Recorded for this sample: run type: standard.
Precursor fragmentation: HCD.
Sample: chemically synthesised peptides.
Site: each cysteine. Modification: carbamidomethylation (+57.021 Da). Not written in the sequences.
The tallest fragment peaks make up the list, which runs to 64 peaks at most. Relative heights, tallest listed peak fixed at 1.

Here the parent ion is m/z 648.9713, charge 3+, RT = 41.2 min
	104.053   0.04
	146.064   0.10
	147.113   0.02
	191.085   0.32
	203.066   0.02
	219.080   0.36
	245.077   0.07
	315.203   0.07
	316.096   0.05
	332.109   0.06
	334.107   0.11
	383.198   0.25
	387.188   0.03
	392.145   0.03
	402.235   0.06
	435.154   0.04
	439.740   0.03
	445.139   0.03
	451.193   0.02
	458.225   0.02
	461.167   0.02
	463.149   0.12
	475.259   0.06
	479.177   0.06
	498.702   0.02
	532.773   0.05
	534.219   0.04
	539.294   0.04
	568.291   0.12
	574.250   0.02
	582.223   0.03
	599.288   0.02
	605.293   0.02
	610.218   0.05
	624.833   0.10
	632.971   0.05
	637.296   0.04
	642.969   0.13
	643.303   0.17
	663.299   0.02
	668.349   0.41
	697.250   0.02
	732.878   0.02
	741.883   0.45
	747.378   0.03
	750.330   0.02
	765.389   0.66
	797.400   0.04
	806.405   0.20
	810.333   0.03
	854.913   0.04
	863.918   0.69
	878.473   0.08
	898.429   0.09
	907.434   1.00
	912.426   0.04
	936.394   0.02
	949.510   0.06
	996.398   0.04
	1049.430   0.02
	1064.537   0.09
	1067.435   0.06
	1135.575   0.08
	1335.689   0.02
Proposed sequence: MSDEFSLADALPEHSPAK - firm
Chemical formula: C84H129N21O30S
Precursor mass error: -0.7 ppm
Share of listed intensity explained: 88%
Backbone bonds with an ion: 15 of 17
Observed mass: 1943.892 Da
Residues whose order the peaks leave open: P12-E13, P16-A17
Peak annotations:
mz,ion
104.053,immonium M
147.113,y1
191.085,a2
203.066,SD internal
219.080,b2
245.077,DE internal
315.203,y3
316.096,b3-H2O
332.109,SDE internal
334.107,b3
383.198,y7²⁺
387.188,SLAD internal
392.145,DEF internal
402.235,y4
435.154,a4
439.740,y8²⁺
445.139,b4-H2O
451.193,PEHS internal
463.149,b4
475.259,y9²⁺
479.177,SDEF internal
532.773,y10²⁺
539.294,y5
568.291,y11²⁺
582.223,a5
605.293,y17³⁺
610.218,b5
624.833,y12²⁺
642.969,precursor-H2O³⁺
643.303,precursor-NH3³⁺
697.250,b6
732.878,y14-H2O²⁺
741.883,y14²⁺
747.378,y7-H2O
765.389,y7
797.400,y15-H2O²⁺
806.405,y15²⁺
810.333,b7
854.913,y16-H2O²⁺
863.918,y16²⁺
878.473,y8
898.429,y17-H2O²⁺
907.434,y17²⁺
949.510,y9
996.398,b9
1049.430,b10-H2O
1064.537,y10
1067.435,b10
1135.575,y11
1335.689,y13